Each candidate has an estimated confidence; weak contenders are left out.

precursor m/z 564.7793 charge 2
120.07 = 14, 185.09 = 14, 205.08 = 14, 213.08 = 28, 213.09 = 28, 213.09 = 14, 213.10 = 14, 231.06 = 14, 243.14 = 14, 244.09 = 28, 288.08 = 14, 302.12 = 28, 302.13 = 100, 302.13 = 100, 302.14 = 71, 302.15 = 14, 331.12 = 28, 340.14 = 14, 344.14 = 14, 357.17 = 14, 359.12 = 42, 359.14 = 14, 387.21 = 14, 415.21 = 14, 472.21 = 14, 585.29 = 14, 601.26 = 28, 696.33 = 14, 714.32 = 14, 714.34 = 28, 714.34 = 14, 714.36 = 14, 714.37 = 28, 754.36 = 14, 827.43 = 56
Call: IDDGAIEIPDA (almost certain)
PTMs: none | Backbone bonds with an ion: 5 of 10
Annotated peaks: [(302.13, "y3"), (827.43, "b8"), (359.12, "internal-DDGA"), (714.34, "b7"), (205.08, "y2"), (344.14, "b3"), (415.21, "y4"), (585.29, "b6"), (696.33, "b7-18")]

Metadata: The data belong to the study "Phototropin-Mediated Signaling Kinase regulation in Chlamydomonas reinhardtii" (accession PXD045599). The origin of the sample is Chlamydomonas reinhardtii. For digestion, trypsin was used. The data come from TripleTOF 5600.